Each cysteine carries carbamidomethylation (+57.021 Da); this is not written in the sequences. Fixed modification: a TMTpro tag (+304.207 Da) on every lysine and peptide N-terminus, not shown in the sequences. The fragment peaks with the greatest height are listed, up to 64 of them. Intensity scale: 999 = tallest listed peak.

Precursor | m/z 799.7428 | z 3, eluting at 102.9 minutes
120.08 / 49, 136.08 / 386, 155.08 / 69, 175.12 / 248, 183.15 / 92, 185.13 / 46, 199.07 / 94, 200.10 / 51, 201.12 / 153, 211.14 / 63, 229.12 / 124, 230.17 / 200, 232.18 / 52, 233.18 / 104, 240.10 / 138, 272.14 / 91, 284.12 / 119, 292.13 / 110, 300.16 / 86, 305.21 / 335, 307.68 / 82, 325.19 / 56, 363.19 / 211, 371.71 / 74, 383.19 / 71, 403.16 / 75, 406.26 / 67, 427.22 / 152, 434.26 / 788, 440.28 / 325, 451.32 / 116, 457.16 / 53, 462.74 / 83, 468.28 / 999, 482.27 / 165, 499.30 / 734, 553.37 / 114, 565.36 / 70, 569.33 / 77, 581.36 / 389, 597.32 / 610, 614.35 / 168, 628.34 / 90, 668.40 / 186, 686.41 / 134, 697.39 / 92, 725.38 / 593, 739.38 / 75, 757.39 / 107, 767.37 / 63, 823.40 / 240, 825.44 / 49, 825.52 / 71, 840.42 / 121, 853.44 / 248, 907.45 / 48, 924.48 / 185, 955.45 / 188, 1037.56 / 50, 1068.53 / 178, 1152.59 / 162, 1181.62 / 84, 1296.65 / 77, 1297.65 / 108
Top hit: EYQQALDILDM(+15.99)EEPINR (90%)
Modifications: oxidation on M11
Error: +8.8 ppm
Matched intensity: 60%
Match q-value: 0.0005
Species: Rattus norvegicus
Order not shown by the fragments: I8-M11, P14-N16
Peak labels:
ion	m/z
immonium Y	136.08
y1	175.12
internal PI-CO	183.15
internal AL	185.13
internal QA	200.10
internal LD-CO	201.12
internal PI	211.14
internal LD	229.12
y2-NH3	272.14
internal YQ	292.13
internal ALD	300.16
intact tag	305.21
internal PIN	325.19
a1	406.26
b1	434.26
y4-NH3	482.27
y4	499.30
a2	569.33
b2	597.32
y5	628.34
a3	697.39
b3	725.38
y6-H2O	739.38
y6	757.39
a4	825.44
y7-CH4SO	840.42
b4	853.44
b5-NH3	907.45
b5	924.48
y8-CH4SO	955.45
b6	1037.56
y9-CH4SO	1068.53
b7	1152.59
y10-CH4SO	1181.62
y11-CH4SO	1296.65
y11-CH4SO 13C	1297.65

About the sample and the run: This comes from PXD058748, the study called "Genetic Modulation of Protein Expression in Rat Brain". The biological material was derived from Rattus norvegicus. Experimental condition: material: whole brain. The peptides come from proteins digested with trypsin. MS/MS on Orbitrap Fusion, fragmentation by HCD.